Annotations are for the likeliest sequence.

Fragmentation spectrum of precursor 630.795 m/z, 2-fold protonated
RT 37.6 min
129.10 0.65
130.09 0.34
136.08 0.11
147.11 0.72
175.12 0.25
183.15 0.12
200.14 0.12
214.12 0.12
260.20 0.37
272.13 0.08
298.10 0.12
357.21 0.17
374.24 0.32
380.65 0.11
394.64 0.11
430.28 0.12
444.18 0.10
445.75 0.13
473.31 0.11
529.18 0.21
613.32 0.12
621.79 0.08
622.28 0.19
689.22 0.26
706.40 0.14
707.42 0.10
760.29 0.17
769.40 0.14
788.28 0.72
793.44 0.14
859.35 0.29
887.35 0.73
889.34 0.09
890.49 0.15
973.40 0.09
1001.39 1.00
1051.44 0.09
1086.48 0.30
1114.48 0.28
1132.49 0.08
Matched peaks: y1 +K = 147.11; y2 +L = 260.20; y3 +N = 374.24; y4 +V = 473.31; b5 = 529.18; b6 +C(+57.02) = 689.22; b7 +V = 788.28; b7++ = 394.64; b8 +V = 887.35; b8++ = 444.18; b9 +N = 1001.39; b10 +L = 1114.48; y1-H2O = 129.10; y1-NH3 = 130.09; y3-NH3 = 357.21; a7 = 760.29; a8 = 859.35; a9 = 973.40; a10 = 1086.48; precursor-H2O++ = 621.79; precursor-NH3++ = 622.28; int(VN) = 214.12
Plausible peptides:
- C(+39.99)GRGDC(+57.02)VVNLK	0.70

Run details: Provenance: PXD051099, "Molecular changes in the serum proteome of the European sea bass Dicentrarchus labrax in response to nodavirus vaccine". Sample: Dicentrarchus labrax. Conditions of this sample: material: blood serum. Cleaved with trypsin. Which instrument? Orbitrap Exploris 480.